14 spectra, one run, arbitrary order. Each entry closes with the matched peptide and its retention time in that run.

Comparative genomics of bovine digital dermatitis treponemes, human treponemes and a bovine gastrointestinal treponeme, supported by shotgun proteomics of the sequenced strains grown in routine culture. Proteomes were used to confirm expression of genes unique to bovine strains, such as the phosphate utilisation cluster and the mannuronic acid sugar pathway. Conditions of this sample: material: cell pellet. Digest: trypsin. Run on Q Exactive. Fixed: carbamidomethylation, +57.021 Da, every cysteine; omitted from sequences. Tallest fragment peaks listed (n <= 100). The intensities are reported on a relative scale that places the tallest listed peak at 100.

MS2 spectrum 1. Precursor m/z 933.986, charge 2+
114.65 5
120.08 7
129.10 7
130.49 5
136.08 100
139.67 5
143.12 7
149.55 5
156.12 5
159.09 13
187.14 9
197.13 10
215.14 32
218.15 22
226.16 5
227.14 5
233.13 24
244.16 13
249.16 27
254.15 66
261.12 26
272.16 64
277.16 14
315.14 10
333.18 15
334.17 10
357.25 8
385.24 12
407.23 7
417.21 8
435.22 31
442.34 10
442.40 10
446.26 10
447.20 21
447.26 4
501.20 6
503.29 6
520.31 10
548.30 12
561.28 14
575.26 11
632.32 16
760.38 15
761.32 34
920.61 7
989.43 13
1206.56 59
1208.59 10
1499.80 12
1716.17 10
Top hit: ITGIYLPYWQADIDAK (confidence 0.99)
Identified fragments: 218.15 y2 +AK; 333.18 y3 +D; 446.26 y4 +I; 561.28 y5 +D; 632.32 y6 +A; 760.38 y7 +Q; 1206.56 y10 +PYW; 215.14 b2 +IT; 272.16 b3 +G; 385.24 b4 +I; 548.30 b5 +Y; 129.10 y1-H2O; 197.13 b2-H2O; 254.15 b3-H2O; 187.14 a2; 244.16 a3; 357.25 a4; 520.31 a5; 233.13 int(PY-CO); 249.16 int(IY-CO); 261.12 int(PY); 277.16 int(IY); 315.14 int(WQ); 334.17 int(GIY); 435.22 int(TGIY); 447.20 int(PYW); 447.26 int(GIYL); 575.26 int(PYWQ); 761.32 int(PYWQAD); 136.08 immonium Y; 159.09 immonium W
Retention time: 73.2 min

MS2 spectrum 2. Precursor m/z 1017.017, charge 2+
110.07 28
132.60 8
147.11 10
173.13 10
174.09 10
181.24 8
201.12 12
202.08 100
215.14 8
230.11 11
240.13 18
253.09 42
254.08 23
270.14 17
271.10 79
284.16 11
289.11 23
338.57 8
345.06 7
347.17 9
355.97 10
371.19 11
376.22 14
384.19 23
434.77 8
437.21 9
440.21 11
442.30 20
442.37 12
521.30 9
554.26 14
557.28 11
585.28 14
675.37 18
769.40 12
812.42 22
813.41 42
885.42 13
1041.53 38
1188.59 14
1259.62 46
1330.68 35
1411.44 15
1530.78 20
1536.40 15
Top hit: NSSLTSLAAFTQHALDTQK (confidence 0.99)
Identified fragments: 147.11 y1 +K; 376.22 y3 +TQ; 675.37 y6 +ALD; 812.42 y7 +H; 1041.53 y9 +TQ; 1188.59 y10 +F; 1259.62 y11 +A; 1330.68 y12 +A; 1530.78 y14 +SL; 202.08 b2 +NS; 289.11 b3 +S; 271.10 b3-H2O; 384.19 b4-H2O; 174.09 a2; 173.13 int(SL-CO); 201.12 int(SL); 215.14 int(LT); 230.11 int(TQ); 110.07 immonium H
Retention time: 62.9 min

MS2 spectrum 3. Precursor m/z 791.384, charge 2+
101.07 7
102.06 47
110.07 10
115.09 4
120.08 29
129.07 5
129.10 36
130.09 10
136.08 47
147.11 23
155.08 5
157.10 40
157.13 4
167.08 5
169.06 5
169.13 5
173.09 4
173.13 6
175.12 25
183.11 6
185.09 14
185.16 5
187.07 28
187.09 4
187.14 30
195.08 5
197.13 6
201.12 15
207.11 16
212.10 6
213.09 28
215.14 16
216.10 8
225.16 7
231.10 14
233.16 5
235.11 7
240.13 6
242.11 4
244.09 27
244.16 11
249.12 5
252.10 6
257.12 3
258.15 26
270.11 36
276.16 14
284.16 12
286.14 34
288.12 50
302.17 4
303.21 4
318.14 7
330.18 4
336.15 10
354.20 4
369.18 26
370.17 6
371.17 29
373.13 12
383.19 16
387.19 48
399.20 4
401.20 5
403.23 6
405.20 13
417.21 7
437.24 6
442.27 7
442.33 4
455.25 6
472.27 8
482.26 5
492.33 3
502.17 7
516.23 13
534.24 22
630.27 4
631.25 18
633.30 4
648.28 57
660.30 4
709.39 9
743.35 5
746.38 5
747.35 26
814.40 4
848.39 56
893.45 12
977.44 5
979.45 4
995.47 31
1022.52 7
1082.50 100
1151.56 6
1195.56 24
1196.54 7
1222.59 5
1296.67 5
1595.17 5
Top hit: VGETLSFTVNEEEK (confidence 0.99)
Identified fragments: 147.11 y1 +K; 276.16 y2 +E; 405.20 y3 +E; 534.24 y4 +E; 648.28 y5 +N; 747.35 y6 +V; 848.39 y7 +T; 995.47 y8 +F; 1082.50 y9 +S; 1195.56 y10 +L; 157.10 b2 +VG; 286.14 b3 +E; 387.19 b4 +T; 130.09 y1-NH3; 516.23 y4-H2O; 630.27 y5-H2O; 631.25 y5-NH3; 977.44 y8-H2O; 369.18 b4-H2O; 482.26 b5-H2O; 129.10 a2; 258.15 a3; 169.06 int(GE-H2O); 173.13 int(LS-CO); 183.11 int(LS-H2O); 187.07 int(GE); 187.14 int(TL-CO); 197.13 int(TL-H2O); 201.12 int(LS); 207.11 int(SF-CO); 213.09 int(ET-H2O); 215.14 int(TL); 216.10 int(NE-CO); 231.10 int(ET); 235.11 int(SF); 244.09 int(NE); 249.12 int(FT); 270.11 int(GET-H2O); 284.16 int(TLS-H2O); 288.12 int(GET); 302.17 int(TLS); 318.14 int(SFT-H2O); 336.15 int(SFT); 373.13 int(NEE); 401.20 int(GETL); 102.06 immonium E; 120.08 immonium F
Retention time: 50.7 min

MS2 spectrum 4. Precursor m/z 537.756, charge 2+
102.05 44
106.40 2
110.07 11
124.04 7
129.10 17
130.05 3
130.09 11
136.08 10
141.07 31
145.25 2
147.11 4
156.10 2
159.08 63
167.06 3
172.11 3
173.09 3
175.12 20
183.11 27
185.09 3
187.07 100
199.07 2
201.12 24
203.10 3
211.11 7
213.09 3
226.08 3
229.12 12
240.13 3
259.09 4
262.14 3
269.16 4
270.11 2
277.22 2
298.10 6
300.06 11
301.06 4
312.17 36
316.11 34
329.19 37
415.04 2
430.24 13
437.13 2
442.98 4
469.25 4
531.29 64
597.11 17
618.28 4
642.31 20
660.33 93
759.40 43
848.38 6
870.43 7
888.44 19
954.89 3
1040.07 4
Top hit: GEEVETTPGR (confidence 0.99)
Identified fragments: 175.12 y1 +R; 329.19 y3 +PG; 430.24 y4 +T; 531.29 y5 +T; 660.33 y6 +E; 759.40 y7 +V; 888.44 y8 +E; 187.07 b2 +GE; 316.11 b3 +E; 312.17 y3-NH3; 642.31 y6-H2O; 870.43 y8-H2O; 298.10 b3-H2O; 159.08 a2; 185.09 int(TT-H2O); 201.12 int(EV-CO); 203.10 int(TT); 211.11 int(EV-H2O); 229.12 int(EV); 259.09 int(EE); 102.05 immonium E
Retention time: 23.7 min

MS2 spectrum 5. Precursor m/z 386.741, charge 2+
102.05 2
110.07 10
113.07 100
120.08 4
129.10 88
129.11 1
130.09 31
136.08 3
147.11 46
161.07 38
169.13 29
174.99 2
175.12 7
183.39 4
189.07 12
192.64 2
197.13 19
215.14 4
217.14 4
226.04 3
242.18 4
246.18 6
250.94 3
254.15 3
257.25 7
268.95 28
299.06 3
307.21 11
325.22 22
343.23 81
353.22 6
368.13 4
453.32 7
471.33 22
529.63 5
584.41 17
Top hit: GMIKPVK (confidence 0.99)
Identified fragments: 147.11 y1 +K; 246.18 y2 +V; 343.23 y3 +P; 471.33 y4 +K; 584.41 y5 +I; 189.07 b2 +GM; 129.10 y1-H2O; 130.09 y1-NH3; 325.22 y3-H2O; 453.32 y4-H2O; 161.07 a2
Retention time: 22.1 min

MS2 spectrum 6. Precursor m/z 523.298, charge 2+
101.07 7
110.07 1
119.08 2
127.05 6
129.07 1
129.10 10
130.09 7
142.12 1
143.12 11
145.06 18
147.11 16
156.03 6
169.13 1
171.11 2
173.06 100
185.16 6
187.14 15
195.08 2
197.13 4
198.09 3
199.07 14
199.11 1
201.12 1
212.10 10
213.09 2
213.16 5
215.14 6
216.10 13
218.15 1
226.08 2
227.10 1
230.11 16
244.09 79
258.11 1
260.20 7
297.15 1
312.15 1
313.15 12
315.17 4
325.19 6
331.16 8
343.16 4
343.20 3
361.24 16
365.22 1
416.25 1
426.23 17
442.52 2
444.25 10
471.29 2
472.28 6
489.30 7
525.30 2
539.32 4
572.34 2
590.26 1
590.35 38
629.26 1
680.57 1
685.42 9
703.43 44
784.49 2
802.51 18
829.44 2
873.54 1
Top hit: DGAVLTQTIK (confidence 0.99)
Identified fragments: 147.11 y1 +K; 260.20 y2 +I; 361.24 y3 +T; 489.30 y4 +Q; 590.35 y5 +T; 703.43 y6 +L; 802.51 y7 +V; 873.54 y8 +A; 173.06 b2 +DG; 244.09 b3 +A; 343.16 b4 +V; 129.10 y1-H2O; 130.09 y1-NH3; 471.29 y4-H2O; 472.28 y4-NH3; 572.34 y5-H2O; 685.42 y6-H2O; 784.49 y7-H2O; 226.08 b3-H2O; 145.06 a2; 216.10 a3; 315.17 a4; 129.07 int(GA); 143.12 int(AV-CO); 171.11 int(AV); 185.16 int(VL-CO); 187.14 int(LT-CO); 197.13 int(LT-H2O); 212.10 int(TQ-H2O); 213.16 int(VL); 215.14 int(LT); 230.11 int(TQ); 313.15 int(TQT-H2O); 325.19 int(LTQ-H2O); 331.16 int(TQT); 343.20 int(LTQ); 444.25 int(LTQT); 101.07 immonium Q
Retention time: 40.7 min

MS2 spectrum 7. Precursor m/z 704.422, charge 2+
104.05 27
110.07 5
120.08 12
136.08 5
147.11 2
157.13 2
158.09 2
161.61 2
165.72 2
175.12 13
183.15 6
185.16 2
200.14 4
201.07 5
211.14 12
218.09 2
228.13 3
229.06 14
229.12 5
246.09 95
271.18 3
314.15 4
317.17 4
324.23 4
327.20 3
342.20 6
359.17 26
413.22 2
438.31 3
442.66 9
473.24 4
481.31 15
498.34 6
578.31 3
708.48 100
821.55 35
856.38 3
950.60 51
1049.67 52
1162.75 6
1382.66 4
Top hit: MNIVEIPLPLLR (confidence 0.99)
Identified fragments: 175.12 y1 +R; 498.34 y4 +PLL; 708.48 y6 +PL; 821.55 y7 +I; 950.60 y8 +E; 1049.67 y9 +V; 1162.75 y10 +I; 246.09 b2 +MN; 359.17 b3 +I; 158.09 y1-NH3; 271.18 y2-NH3; 481.31 y4-NH3; 229.06 b2-NH3; 218.09 a2; 183.15 int(IP-CO); 200.14 int(NI-CO); 211.14 int(IP); 228.13 int(NI); 229.12 int(VE); 324.23 int(IPL); 327.20 int(NIV); 342.20 int(IVE); 104.05 immonium M
Retention time: 79.6 min

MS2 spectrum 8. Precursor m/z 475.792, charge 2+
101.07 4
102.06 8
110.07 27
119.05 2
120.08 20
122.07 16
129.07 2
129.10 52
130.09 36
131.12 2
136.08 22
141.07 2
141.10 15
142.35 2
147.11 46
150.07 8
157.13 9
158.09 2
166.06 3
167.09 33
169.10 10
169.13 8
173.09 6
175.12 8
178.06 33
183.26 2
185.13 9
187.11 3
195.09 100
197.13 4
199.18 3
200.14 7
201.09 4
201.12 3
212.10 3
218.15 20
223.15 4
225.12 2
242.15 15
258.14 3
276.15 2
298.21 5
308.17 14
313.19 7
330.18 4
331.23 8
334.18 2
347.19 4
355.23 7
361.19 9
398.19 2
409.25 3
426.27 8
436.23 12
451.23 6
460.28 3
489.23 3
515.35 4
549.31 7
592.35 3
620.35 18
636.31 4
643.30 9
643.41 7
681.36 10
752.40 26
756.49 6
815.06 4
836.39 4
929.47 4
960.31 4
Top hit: GHIQLALAK (confidence 0.99)
Identified fragments: 147.11 y1 +K; 218.15 y2 +A; 331.23 y3 +L; 515.35 y5 +LA; 643.41 y6 +Q; 756.49 y7 +I; 195.09 b2 +GH; 308.17 b3 +I; 436.23 b4 +Q; 549.31 b5 +L; 620.35 b6 +A; 129.10 y1-H2O; 130.09 y1-NH3; 200.14 y2-H2O; 201.12 y2-NH3; 167.09 a2; 157.13 int(LA-CO); 185.13 int(LA); 242.15 int(IQ); 298.21 int(LAL); 313.19 int(QLA); 355.23 int(IQL); 426.27 int(IQLA); 101.07 immonium Q; 110.07 immonium H
Retention time: 34.0 min

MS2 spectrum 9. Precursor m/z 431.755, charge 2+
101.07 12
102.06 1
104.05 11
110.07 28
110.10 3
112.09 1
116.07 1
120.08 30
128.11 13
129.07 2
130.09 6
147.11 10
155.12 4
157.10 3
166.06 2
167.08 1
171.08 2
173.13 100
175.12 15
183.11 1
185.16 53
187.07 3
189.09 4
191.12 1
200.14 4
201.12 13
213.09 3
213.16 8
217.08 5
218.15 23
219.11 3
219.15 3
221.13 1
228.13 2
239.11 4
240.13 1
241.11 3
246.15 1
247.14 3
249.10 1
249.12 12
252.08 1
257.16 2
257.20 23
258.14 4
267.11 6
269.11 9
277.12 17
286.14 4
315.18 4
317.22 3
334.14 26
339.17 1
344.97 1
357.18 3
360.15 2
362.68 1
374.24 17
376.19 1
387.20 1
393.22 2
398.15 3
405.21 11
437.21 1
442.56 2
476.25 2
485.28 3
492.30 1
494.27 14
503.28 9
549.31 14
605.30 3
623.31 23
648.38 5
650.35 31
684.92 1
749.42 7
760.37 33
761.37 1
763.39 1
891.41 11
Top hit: IVFEGVAK (confidence 0.99)
Identified fragments: 147.11 y1 +K; 218.15 y2 +A; 317.22 y3 +V; 374.24 y4 +G; 503.28 y5 +E; 650.35 y6 +F; 749.42 y7 +V; 213.16 b2 +IV; 130.09 y1-NH3; 200.14 y2-H2O; 201.12 y2-NH3; 485.28 y5-H2O; 185.16 a2; 228.13 int(GVA); 286.14 int(EGV); 334.14 int(FEG); 357.18 int(EGVA); 102.06 immonium E; 120.08 immonium F
Another precursor seems to contribute: TVSIMHETFAR, charge 3, m/z 431.22; its peaks: 175.12 y1; 246.15 y2; 393.22 y3; 494.27 y4; 623.31 y5; 760.37 y6; 891.41 y7
Retention time: 41.6 min

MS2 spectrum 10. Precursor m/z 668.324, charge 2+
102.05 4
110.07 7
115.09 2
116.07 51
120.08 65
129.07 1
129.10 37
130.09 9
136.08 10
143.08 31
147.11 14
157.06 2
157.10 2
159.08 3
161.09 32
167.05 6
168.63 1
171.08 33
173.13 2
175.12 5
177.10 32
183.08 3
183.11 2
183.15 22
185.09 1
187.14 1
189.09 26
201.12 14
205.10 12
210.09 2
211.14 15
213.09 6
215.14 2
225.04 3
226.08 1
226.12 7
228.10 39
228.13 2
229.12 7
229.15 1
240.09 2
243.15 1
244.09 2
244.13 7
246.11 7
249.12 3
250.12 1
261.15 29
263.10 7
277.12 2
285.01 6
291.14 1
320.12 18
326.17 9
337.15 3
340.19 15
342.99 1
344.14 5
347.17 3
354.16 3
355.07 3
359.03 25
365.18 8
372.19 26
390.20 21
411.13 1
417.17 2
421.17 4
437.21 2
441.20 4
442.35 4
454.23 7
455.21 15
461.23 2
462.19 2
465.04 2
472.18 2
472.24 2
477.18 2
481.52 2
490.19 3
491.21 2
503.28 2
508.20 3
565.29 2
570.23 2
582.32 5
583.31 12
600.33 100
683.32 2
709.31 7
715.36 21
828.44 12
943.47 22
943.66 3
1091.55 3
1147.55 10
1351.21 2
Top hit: STGFDIDPIENK (confidence 0.99)
Identified fragments: 147.11 y1 +K; 261.15 y2 +N; 390.20 y3 +E; 503.28 y4 +I; 600.33 y5 +P; 715.36 y6 +D; 828.44 y7 +I; 943.47 y8 +D; 472.24 y8(2+); 189.09 b2 +ST; 246.11 b3 +G; 508.20 b5 +FD; 129.10 y1-H2O; 130.09 y1-NH3; 243.15 y2-H2O; 244.13 y2-NH3; 372.19 y3-H2O; 582.32 y5-H2O; 583.31 y5-NH3; 171.08 b2-H2O; 228.10 b3-H2O; 490.19 b5-H2O; 161.09 a2; 159.08 int(TG); 177.10 int(GF-CO); 183.15 int(PI-CO); 185.09 int(DP-CO); 201.12 int(DI-CO); 205.10 int(GF); 211.14 int(PI); 213.09 int(DP); 226.08 int(EN-H2O); 229.12 int(DI); 244.09 int(EN); 263.10 int(FD); 320.12 int(GFD); 326.17 int(IDP); 340.19 int(PIE); 344.14 int(DID); 421.17 int(TGFD); 441.20 int(DIDP); 454.23 int(PIEN); 455.21 int(DPIE); 491.21 int(FDID); 102.05 immonium E; 120.08 immonium F
Retention time: 54.1 min

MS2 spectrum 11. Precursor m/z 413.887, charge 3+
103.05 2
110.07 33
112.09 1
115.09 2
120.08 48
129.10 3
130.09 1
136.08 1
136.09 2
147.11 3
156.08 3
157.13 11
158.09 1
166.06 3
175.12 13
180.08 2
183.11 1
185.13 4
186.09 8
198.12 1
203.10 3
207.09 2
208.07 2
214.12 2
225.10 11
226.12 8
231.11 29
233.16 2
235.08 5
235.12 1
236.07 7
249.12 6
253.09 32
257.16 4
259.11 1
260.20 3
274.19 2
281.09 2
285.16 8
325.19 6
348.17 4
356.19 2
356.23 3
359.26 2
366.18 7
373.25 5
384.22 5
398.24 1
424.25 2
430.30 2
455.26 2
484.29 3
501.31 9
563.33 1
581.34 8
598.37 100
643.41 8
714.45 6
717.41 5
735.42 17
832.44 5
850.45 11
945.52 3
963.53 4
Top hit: EFIDHPQVVR (confidence 0.99)
Identified fragments: 175.12 y1 +R; 274.19 y2 +V; 373.25 y3 +V; 501.31 y4 +Q; 598.37 y5 +P; 735.42 y6 +H; 850.45 y7 +D; 963.53 y8 +I; 158.09 y1-NH3; 257.16 y2-NH3; 356.23 y3-NH3; 484.29 y4-NH3; 581.34 y5-NH3; 832.44 y7-H2O; 945.52 y8-H2O; 259.11 b2-H2O; 249.12 a2; 198.12 int(PQ-CO); 225.10 int(DH-CO); 226.12 int(PQ); 235.12 int(HP); 253.09 int(DH); 325.19 int(PQV); 366.18 int(IDH); 424.25 int(PQVV); 110.07 immonium H; 112.09 immonium R-NH3; 120.08 immonium F
Another precursor seems to contribute: LAGGVAVIK, charge 2, m/z 414.27; its peaks: 147.11 y1; 185.13 b2; 260.20 y2; 359.26 y3; 398.24 b5; 430.30 y4; 643.41 y7; 714.45 y8
Retention time: 37.5 min

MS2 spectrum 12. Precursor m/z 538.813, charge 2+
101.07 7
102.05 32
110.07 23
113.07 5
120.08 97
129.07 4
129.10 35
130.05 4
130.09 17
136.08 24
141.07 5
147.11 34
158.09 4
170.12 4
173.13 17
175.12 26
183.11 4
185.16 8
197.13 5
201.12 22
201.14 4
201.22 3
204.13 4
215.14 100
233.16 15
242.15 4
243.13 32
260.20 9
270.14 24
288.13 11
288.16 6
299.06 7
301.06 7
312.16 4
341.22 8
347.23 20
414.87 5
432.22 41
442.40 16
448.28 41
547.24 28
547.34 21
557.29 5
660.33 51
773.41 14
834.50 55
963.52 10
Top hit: LESSLVTSLK (confidence 0.99)
Identified fragments: 147.11 y1 +K; 260.20 y2 +L; 347.23 y3 +S; 448.28 y4 +T; 547.34 y5 +V; 834.50 y8 +SSL; 243.13 b2 +LE; 129.10 y1-H2O; 130.09 y1-NH3; 215.14 a2; 102.05 immonium E
Retention time: 46.7 min

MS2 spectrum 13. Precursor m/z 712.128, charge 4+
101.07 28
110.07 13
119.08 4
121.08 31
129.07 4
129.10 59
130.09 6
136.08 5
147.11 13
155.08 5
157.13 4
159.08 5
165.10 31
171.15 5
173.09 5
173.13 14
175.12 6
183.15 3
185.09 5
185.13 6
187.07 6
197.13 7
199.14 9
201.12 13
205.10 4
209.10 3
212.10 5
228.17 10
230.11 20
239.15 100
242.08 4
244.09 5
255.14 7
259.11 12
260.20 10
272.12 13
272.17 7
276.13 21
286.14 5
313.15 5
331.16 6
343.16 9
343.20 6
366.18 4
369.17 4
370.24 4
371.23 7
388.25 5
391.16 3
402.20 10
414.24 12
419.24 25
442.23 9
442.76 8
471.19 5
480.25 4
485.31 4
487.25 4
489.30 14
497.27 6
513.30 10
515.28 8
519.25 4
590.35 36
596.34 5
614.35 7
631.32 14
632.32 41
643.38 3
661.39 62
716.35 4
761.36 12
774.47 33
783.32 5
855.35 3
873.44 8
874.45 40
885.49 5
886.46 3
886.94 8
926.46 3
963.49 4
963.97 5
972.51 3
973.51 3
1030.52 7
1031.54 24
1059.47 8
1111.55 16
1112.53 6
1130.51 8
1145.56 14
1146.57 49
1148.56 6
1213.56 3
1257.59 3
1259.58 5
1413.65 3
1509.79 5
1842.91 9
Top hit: VKDAVTVTGTVTEHAFDATQLATTQIK (confidence 0.99)
Identified fragments: 147.11 y1 +K; 260.20 y2 +I; 388.25 y3 +Q; 489.30 y4 +T; 590.35 y5 +T; 661.39 y6 +A; 774.47 y7 +L; 873.44 y25(3+); 228.17 b2 +VK; 343.20 b3 +D; 414.24 b4 +A; 513.30 b5 +V; 614.35 b6 +T; 1509.79 b15; 886.46 b17(2+) +FD; 1842.91 b18 +A; 129.10 y1-H2O; 130.09 y1-NH3; 370.24 y3-H2O; 371.23 y3-NH3; 643.38 y6-H2O; 885.49 y8-NH3; 442.76 y8-H2O(2+); 596.34 b6-H2O; 963.49 b19-H2O(2+); 963.97 b19-NH3(2+); 485.31 a5; 286.14 int(DAV); 313.15 int(TTQ-H2O); 331.16 int(TTQ); 402.20 int(ATTQ); 471.19 int(HAFD); 110.07 immonium H
Retention time: 57.9 min

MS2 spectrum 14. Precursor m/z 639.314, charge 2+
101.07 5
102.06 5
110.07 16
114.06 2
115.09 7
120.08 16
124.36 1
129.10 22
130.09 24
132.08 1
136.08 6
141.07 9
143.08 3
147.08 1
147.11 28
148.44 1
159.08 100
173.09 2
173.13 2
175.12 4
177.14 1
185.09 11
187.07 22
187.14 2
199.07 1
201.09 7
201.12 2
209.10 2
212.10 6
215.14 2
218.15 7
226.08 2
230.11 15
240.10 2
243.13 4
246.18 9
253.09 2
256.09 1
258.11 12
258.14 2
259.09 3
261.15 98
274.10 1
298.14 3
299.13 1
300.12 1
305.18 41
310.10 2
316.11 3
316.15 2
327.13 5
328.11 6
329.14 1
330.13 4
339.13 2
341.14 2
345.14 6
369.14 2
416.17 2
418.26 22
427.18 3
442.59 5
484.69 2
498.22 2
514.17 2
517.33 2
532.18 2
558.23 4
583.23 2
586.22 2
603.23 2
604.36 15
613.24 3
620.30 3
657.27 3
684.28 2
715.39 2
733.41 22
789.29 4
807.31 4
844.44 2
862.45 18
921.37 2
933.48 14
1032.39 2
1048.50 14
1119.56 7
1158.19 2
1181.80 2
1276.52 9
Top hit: SAADAEESVISAK (confidence 0.99)
Identified fragments: 147.11 y1 +K; 218.15 y2 +A; 305.18 y3 +S; 418.26 y4 +I; 517.33 y5 +V; 604.36 y6 +S; 733.41 y7 +E; 862.45 y8 +E; 933.48 y9 +A; 1048.50 y10 +D; 159.08 b2 +SA; 230.11 b3 +A; 345.14 b4 +D; 416.17 b5 +A; 129.10 y1-H2O; 130.09 y1-NH3; 201.12 y2-NH3; 715.39 y7-H2O; 844.44 y8-H2O; 141.07 b2-H2O; 212.10 b3-H2O; 327.13 b4-H2O; 115.09 int(AA-CO); 143.08 int(AA); 173.09 int(AE-CO); 187.07 int(AD); 201.09 int(AE); 258.11 int(AAD); 259.09 int(EE); 298.14 int(ESV-H2O); 316.11 int(DAE); 316.15 int(ESV); 329.14 int(AADA); 330.13 int(AEE); 102.06 immonium E
Retention time: 37.5 min